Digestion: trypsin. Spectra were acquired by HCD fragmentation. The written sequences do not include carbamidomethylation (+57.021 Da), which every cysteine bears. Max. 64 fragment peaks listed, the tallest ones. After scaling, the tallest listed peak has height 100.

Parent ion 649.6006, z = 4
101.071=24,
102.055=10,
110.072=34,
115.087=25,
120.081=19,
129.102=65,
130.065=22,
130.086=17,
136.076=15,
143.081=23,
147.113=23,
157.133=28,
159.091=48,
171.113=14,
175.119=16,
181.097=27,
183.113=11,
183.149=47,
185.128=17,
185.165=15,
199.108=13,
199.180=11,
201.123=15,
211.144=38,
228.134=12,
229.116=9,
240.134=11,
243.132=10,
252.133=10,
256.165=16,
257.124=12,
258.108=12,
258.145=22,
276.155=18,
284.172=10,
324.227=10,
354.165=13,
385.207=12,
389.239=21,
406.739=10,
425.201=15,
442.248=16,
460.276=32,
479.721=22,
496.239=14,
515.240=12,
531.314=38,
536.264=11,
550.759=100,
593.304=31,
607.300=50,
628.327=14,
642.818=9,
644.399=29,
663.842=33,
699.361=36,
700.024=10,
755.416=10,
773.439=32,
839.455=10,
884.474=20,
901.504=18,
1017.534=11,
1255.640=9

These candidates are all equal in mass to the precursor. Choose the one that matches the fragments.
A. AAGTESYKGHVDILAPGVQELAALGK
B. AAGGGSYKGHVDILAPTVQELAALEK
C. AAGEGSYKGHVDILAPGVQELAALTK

The peptide is AAGGGSYKGHVDILAPTVQELAALEK (B). b and y ions matched to peaks: 2 for A, 14 for B and 3 for C.

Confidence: confident
Assignments:
147.113	y1
276.155	y2
389.239	y3
460.276	y4
531.314	y5
644.399	y6
773.439	y7
901.504	y8
143.081	b2
257.124	b4
550.759	b12++
607.300	b13++
663.842	b14++
699.361	b15++
129.102	y1-H2O
130.086	y1-NH3
258.145	y2-H2O
884.474	y8-NH3
442.248	y8-H2O++
115.087	a2
157.133	internal-LA-CO
171.113	internal-PT-CO
181.097	internal-PT-H2O
183.113	internal-TV-H2O
185.128	internal-LA
199.108	internal-PT
201.123	internal-TV
228.134	internal-VQ
229.116	internal-DI
243.132	internal-EL
256.165	internal-LAA
258.108	internal-QE
385.207	internal-ELAA
101.071	imm. Q
102.055	imm. E
110.072	imm. H
136.076	imm. Y